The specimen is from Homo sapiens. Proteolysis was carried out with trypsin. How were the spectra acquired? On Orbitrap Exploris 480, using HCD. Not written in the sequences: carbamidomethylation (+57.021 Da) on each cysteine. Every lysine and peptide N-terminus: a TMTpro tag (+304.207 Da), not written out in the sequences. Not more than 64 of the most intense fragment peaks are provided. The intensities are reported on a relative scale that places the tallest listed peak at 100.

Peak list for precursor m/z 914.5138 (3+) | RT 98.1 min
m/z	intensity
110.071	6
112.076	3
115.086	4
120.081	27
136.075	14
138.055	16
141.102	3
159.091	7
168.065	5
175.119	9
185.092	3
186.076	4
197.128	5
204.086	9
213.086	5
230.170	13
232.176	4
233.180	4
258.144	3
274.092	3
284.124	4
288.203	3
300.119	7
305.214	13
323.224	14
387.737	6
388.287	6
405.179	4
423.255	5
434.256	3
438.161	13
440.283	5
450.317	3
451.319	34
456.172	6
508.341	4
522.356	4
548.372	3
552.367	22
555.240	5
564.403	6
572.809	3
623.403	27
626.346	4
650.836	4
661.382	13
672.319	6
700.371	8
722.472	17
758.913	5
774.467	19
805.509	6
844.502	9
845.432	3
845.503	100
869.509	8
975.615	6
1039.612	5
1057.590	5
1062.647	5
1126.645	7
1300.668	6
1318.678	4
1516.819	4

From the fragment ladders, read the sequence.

The precursor is at m/z 914.5138, its charge is 3+, and its neutral mass is 2740.520 Da.

y series, C-terminal end first, starting from the mass of water plus a proton (19.018):
y1 451.319: +432.301 = K(+304.21)
y2 552.367: +101.048 = T
y3 623.403: +71.036 = A
y4 722.472: +99.069 = V
y5 869.509: +147.037 = M(+15.99)
y7 1039.612: +170.103 = a gap that could be A + V, or G + L/I
y8 1126.645: +87.033 = S
Going from the last y ion to the whole peptide (MH+): 1614.88 = an unassigned stretch

b ladder (N-terminus first), start = proton (1.007):
b1 434.256: +433.249 = E with the terminal +304.21
b3 661.382: +227.126 = a gap that could be A + R, or L/I + N, or Q + V
b4 774.467: +113.085 = L/I
b5 845.503: +71.036 = A
b7 1057.590: +212.087 = a gap that could be D + P
b? 1318.678: +261.088 = a gap that could be C(+57.02) + T, or M(+15.99) + N
b? 1516.819: +198.141 = perhaps V + V

Between the cleavages of b 1516.819 and y 1126.645, by the precursor mass: 99.07 = V

These singly charged ions give only part of the sequence: E[227.126]LA[212.087][261.088][198.141]VS[170.103]M(ox)VATK. Each L may be isoleucine.

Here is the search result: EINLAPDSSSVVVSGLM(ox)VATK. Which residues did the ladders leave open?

227.126 Da is IN, whose residues add up to 227.127.
212.087 Da is PD, whose residues add up to 212.080.
261.088 Da is SSS, whose residues add up to 261.096.
198.141 Da is VV, whose residues add up to 198.137.
170.103 Da is GL, whose residues add up to 170.106.
The peptide's calculated mass is 2740.518 Da.

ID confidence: very high
Assignments: 451.319 [y1 +K], 552.367 [y2 +T], 623.403 [y3 +A], 722.472 [y4 +V], 869.509 [y5 +M(ox)], 1039.612 [y7 +GL], 1126.645 [y8 +S], 434.256 [b1 +E], 661.382 [b3 +IN], 774.467 [b4 +L], 845.503 [b5 +A], 1057.590 [b7 +PD], 1318.678 [b10 +SSS], 1516.819 [b12 +VV], 805.509 [y5-CH4SO], 975.615 [y7-CH4SO], 1062.647 [y8-CH4SO], 1300.668 [b10-H2O], 185.092 [int. PD-CO], 213.086 [int. PD], 258.144 [int. SGL], 284.124 [int. APD], 300.119 [int. PDS], 405.179 [int. SGLM(ox)], 305.214 [tag ion]